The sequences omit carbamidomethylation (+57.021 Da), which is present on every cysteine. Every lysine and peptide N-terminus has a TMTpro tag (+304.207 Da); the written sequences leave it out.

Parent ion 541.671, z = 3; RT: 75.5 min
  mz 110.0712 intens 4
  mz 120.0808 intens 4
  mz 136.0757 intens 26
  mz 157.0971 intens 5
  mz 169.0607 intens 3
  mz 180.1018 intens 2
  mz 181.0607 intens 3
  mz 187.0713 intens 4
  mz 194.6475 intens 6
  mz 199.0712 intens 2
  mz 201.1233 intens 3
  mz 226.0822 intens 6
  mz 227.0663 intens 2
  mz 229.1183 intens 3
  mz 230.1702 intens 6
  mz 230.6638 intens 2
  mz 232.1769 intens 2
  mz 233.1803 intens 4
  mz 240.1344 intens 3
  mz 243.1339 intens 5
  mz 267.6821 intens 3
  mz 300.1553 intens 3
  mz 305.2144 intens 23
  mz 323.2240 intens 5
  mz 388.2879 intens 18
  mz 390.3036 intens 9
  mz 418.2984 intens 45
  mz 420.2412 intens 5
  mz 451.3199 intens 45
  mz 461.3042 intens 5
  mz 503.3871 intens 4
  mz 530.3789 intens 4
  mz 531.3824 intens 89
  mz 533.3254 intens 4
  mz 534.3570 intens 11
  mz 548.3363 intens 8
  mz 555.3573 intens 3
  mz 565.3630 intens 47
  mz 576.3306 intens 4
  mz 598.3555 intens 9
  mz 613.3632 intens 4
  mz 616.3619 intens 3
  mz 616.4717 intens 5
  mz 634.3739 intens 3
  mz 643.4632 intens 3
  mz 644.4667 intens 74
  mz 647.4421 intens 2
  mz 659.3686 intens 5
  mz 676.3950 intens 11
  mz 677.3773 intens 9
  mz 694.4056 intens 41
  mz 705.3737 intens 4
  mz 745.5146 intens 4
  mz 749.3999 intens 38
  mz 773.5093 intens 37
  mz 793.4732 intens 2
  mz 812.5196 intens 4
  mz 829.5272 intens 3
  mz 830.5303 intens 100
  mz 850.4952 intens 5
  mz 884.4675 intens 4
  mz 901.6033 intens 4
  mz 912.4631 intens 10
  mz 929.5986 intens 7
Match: LLLEGVENK, 99%
Backbone bonds with an ion: 8 of 8 | Source protein: Long-chain-fatty-acid--CoA ligase 1 (Acsl1, P18163) | Species: Rattus norvegicus | Neutral mass: 1621.991 Da
Assignments:
  mz 110.0712 intens 4 <?>
  mz 120.0808 intens 4 <?>
  mz 136.0757 intens 26 <?>
  mz 157.0971 intens 5 <int(GV)>
  mz 169.0607 intens 3 <int(EG-H2O)>
  mz 180.1018 intens 2 <?>
  mz 181.0607 intens 3 <?>
  mz 187.0713 intens 4 <int(EG)>
  mz 194.6475 intens 6 <?>
  mz 199.0712 intens 2 <?>
  mz 201.1233 intens 3 <int(VE-CO)>
  mz 226.0822 intens 6 <?>
  mz 227.0663 intens 2 <?>
  mz 229.1183 intens 3 <int(VE)>
  mz 230.1702 intens 6 <?>
  mz 230.6638 intens 2 <?>
  mz 232.1769 intens 2 <?>
  mz 233.1803 intens 4 <?>
  mz 240.1344 intens 3 <?>
  mz 243.1339 intens 5 <int(LE)>
  mz 267.6821 intens 3 <?>
  mz 300.1553 intens 3 <int(LEG)>
  mz 305.2144 intens 23 <whole tag>
  mz 323.2240 intens 5 <?>
  mz 388.2879 intens 18 <?>
  mz 390.3036 intens 9 <a1>
  mz 418.2984 intens 45 <b1>
  mz 420.2412 intens 5 <?>
  mz 451.3199 intens 45 <y1>
  mz 461.3042 intens 5 <?>
  mz 503.3871 intens 4 <a2>
  mz 530.3789 intens 4 <?>
  mz 531.3824 intens 89 <b2>
  mz 533.3254 intens 4 <?>
  mz 534.3570 intens 11 <?>
  mz 548.3363 intens 8 <y2-NH3>
  mz 555.3573 intens 3 <?>
  mz 565.3630 intens 47 <y2>
  mz 576.3306 intens 4 <?>
  mz 598.3555 intens 9 <?>
  mz 613.3632 intens 4 <?>
  mz 616.3619 intens 3 <?>
  mz 616.4717 intens 5 <a3>
  mz 634.3739 intens 3 <?>
  mz 643.4632 intens 3 <?>
  mz 644.4667 intens 74 <b3>
  mz 647.4421 intens 2 <?>
  mz 659.3686 intens 5 <?>
  mz 676.3950 intens 11 <y3-H2O>
  mz 677.3773 intens 9 <y3-NH3>
  mz 694.4056 intens 41 <y3>
  mz 705.3737 intens 4 <?>
  mz 745.5146 intens 4 <a4>
  mz 749.3999 intens 38 <?>
  mz 773.5093 intens 37 <b4>
  mz 793.4732 intens 2 <y4>
  mz 812.5196 intens 4 <b5-H2O>
  mz 829.5272 intens 3 <?>
  mz 830.5303 intens 100 <b5>
  mz 850.4952 intens 5 <y5>
  mz 884.4675 intens 4 <?>
  mz 901.6033 intens 4 <a6>
  mz 912.4631 intens 10 <?>
  mz 929.5986 intens 7 <b6>

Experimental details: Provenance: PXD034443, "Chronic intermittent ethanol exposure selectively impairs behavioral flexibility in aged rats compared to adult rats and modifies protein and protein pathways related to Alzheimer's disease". Species sampled: Rattus norvegicus. Conditions of this sample: material: hippocampus; time: aged (70 weeks old at start); tmt mix: ethanol gavage and water gavage rats; fraction: 8. Proteolytic enzyme: trypsin. Mass spectrometer: Q Exactive HF.